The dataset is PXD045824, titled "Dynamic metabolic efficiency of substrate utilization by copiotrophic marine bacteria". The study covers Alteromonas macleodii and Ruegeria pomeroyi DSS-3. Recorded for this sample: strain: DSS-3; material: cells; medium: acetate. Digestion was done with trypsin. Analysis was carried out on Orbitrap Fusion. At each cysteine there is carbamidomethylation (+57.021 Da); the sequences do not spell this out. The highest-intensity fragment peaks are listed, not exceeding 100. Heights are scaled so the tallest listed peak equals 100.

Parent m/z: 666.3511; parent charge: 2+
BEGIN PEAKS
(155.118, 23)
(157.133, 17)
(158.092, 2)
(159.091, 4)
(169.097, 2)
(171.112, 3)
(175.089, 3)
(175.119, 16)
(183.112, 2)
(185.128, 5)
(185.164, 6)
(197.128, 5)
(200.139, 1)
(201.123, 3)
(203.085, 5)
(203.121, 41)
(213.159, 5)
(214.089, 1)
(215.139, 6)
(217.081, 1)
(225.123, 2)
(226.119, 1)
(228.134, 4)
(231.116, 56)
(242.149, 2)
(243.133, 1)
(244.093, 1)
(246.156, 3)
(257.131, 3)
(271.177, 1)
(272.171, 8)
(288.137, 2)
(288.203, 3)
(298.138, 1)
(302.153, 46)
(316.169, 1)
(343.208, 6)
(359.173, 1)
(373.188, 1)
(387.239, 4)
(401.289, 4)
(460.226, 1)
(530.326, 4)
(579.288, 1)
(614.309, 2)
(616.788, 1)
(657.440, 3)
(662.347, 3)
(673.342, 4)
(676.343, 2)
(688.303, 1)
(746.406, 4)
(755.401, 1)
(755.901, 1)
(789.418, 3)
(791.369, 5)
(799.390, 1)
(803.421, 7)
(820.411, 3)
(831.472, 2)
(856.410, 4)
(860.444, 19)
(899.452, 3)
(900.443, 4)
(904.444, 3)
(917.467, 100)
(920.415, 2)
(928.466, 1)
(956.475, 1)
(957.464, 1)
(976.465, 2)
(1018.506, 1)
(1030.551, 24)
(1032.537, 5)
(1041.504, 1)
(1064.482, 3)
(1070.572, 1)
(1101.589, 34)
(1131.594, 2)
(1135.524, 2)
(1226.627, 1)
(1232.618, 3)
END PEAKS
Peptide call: VMAIGGGSEEILR
Confidence in the match: very strong, 99%
Modifications: none
Chemical formula: C56H98N16O19S
Calculated monoisotopic mass: 1330.6915 Da
Intensity explained: 74%
Backbone bonds with an ion: 11 of 12
From protein: Acyl-CoA dehydrogenase (acdA-1, Q5LVX0)
Taxon: Ruegeria pomeroyi
Peak annotations: 175.12 y1 +R | 288.20 y2 +L | 401.29 y3 +I | 530.33 y4 +E | 746.41 y6 +SE | 803.42 y7 +G | 860.44 y8 +G | 917.47 y9 +G | 1030.55 y10 +I | 1101.59 y11 +A | 1232.62 y12 +M | 231.12 b2 +VM | 302.15 b3 +A | 158.09 y1-NH3 | 271.18 y2-NH3 | 899.45 y9-H2O | 900.44 y9-NH3 | 203.12 a2 | 157.13 AI-CO internal | 171.11 IG internal | 175.09 MA-CO internal | 185.13 AI internal | 203.09 MA internal | 215.14 EI-CO internal | 217.08 SE internal | 225.12 EI-H2O internal | 228.13 IGG internal | 242.15 AIG internal | 243.13 EI internal | 316.17 MAI internal | 373.19 MAIG internal